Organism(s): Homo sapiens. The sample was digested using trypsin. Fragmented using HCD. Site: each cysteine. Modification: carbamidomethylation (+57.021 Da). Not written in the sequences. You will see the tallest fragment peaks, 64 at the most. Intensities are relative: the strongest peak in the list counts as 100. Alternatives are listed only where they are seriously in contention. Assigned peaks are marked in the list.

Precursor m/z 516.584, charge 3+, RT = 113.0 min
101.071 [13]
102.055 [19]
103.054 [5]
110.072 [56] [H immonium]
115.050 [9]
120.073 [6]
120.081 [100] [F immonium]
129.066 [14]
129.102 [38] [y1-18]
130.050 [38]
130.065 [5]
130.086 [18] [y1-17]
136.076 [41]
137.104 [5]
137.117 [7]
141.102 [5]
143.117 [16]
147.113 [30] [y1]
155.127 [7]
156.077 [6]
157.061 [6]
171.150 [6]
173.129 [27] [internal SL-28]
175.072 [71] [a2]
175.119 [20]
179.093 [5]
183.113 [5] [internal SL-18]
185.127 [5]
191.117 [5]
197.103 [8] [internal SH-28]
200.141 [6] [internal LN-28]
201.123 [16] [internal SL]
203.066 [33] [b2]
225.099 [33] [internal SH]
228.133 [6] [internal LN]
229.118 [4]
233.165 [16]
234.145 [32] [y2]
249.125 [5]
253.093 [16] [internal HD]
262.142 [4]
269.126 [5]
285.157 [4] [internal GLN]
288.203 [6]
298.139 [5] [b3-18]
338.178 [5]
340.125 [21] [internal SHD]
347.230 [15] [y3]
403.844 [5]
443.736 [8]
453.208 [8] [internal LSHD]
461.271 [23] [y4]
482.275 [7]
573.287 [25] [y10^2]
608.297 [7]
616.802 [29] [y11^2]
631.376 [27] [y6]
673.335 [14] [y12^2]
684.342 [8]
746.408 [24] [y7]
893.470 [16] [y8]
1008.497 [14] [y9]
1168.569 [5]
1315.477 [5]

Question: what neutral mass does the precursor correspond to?
1546.730 Da, found by subtracting 1.00728 from the m/z and multiplying the difference by 3.

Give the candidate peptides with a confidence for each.
DSLSHDFN[+0.9840]GLNLSK
Probability: 0.99
Other possibilities: none found

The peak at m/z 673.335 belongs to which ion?
Identity of m/z 673.335: y12^2 - the last 12 residues (LSHDFNGLNLSK), charge 2+.

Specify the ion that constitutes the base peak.
Peak m/z 120.081 -> F immonium: the immonium ion of phenylalanine.